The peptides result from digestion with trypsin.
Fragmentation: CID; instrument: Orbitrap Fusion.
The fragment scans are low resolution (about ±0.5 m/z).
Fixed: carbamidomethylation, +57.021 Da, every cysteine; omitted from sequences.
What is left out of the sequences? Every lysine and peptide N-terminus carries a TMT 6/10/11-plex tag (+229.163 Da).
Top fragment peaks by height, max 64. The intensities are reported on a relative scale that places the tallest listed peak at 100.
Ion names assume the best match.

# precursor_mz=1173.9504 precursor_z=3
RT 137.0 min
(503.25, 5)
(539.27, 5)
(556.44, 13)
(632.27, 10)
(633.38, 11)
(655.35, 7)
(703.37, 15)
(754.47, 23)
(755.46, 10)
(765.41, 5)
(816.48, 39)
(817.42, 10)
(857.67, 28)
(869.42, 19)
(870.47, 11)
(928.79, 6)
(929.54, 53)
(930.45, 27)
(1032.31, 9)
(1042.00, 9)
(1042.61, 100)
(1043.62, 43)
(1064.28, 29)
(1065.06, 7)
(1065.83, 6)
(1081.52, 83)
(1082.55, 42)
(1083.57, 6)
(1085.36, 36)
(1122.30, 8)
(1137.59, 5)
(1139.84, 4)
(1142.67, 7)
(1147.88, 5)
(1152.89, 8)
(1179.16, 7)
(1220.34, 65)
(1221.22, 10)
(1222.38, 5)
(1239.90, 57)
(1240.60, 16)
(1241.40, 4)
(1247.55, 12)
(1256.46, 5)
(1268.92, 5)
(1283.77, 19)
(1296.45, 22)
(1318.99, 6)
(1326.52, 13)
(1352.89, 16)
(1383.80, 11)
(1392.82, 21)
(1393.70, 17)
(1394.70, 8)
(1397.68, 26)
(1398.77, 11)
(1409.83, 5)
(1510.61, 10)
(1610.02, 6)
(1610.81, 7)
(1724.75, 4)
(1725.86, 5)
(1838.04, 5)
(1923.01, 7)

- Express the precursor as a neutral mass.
  Computed: 3518.829 Da. Method: (m/z − 1.00728) × 3.

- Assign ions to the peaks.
  1042.61 = b8+ | 1081.52 = y10+ | 1220.34 = b19++ | 1239.90 = y21++ | 929.54 = b7+ | 1043.62 = b8+ 13C | 1082.55 = y10+ 13C | 816.48 = b6+ | 1085.36 = y18++ | 857.67 = y13++ | 930.45 = b7+ 13C | 754.47 = y7+ | 1296.45 = y22++ | 869.42 = y8+ | 1352.89 = y23++ | 703.37 = b5+ | 556.44 = y5+ | 1326.52 = b21++ | 870.47 = y8+ 13C | 1383.80 = b22++ | 755.46 = y7+ 13C | 632.27 = b4+ | 817.42 = b6+ 13C | 655.35 = y6+ | 1142.67 = y19++ | 503.25 = b3+ | 539.27 = y5-NH3+ | 1268.92 = b20++ | 1139.84 = b9+

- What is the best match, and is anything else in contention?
  SGEEALIIPPDAVAVDCKDPDDVVPVGQR
ID confidence: 99%

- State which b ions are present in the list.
  b3, b4, b5, b6, b7, b8, b9, b19, b20, b21 and b22.

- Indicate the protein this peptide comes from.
  Integral membrane protein 2B (ITM2B, Q9Y287), residues 22 to 50.

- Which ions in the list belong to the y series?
  y5, y6, y7, y8, y10, y13, y18, y19, y21, y22 and y23.